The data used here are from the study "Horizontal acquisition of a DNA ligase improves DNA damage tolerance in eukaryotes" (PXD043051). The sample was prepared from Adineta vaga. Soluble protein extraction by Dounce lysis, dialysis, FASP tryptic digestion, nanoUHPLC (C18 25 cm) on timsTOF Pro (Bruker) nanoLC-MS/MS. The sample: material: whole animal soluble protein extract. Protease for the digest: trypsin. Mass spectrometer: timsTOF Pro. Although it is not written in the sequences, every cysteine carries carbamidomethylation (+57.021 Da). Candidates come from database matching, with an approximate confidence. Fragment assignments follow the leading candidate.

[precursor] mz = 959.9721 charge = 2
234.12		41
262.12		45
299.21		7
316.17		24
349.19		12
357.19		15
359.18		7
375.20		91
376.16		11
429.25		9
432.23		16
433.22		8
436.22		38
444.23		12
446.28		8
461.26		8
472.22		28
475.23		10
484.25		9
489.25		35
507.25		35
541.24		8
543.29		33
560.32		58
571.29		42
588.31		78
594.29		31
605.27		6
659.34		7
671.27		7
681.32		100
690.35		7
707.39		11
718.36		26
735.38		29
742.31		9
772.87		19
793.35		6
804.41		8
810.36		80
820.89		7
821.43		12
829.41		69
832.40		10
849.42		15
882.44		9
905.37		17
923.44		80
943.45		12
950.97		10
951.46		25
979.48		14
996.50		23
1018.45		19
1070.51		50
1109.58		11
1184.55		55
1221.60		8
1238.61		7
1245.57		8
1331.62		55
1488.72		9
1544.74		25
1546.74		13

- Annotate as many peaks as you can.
  349.19: y3+ +SSR; 436.22: y4+ +S; 507.25: y5+ +A; 594.29: y6+ +S; 681.32: y7+ +S; 810.36: y8+ +E; 923.44: y9+ +L; 1070.51: y10+ +F; 1184.55: y11+ +N; 1331.62: y12+ +F; 1544.74: y15+ +GGV; 772.87: y15++; 829.41: y16++ +L; 262.12: b2+ +NF; 375.20: b3+ +L; 432.23: b4+ +G; 489.25: b5+ +G; 588.31: b6+ +V; 735.38: b7+ +F; 849.42: b8+ +N; 996.50: b9+ +F; 1109.58: b10+ +L; 1238.61: b11+ +E; 820.89: y16-NH3++; 357.19: b3-H2O+; 472.22: b5-NH3+; 571.29: b6-NH3+; 718.36: b7-NH3+; 832.40: b8-NH3+; 979.48: b9-NH3+; 1221.60: b11-NH3+; 234.12: a2+; 560.32: a6+; 707.39: a7+; 821.43: a8+; 950.97: prec-H2O++; 951.46: prec-NH3++

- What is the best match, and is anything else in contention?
  NFLGGVFNFLESSASSSR (99%)

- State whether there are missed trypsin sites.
  No.

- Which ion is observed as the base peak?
  m/z 681.32 represents y7+, namely the last 7 residues (SSASSSR), charge 1+.